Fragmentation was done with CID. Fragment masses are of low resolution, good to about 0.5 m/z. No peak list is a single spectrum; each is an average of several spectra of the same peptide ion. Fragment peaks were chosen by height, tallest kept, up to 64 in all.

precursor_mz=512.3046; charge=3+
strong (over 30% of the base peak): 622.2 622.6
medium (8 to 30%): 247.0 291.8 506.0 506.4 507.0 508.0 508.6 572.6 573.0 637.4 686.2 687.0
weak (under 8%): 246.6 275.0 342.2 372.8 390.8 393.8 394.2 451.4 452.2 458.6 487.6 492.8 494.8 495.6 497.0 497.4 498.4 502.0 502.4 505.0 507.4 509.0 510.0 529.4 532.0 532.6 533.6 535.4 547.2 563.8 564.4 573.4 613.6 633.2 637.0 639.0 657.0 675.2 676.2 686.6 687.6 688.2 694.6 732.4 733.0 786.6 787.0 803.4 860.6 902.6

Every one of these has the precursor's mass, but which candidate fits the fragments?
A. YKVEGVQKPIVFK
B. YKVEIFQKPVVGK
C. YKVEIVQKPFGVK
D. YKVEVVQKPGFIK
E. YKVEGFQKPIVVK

The peptide is YKVEIVQKPFGVK (C). b and y ions matched in the spectrum: 9 for A, 10 for B, 17 for C, 10 for D and 10 for E.

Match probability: 99%
What each peak is: {"b2": 291.8, "prec-H2O³⁺": 506.4, "y9²⁺": 508.0, "y5": 547.2, "y10²⁺": 573.0, "y11²⁺": 622.6, "b5": 633.2, "y6": 675.2, "y6 M+1": 676.2, "b6": 732.4, "y7": 803.4}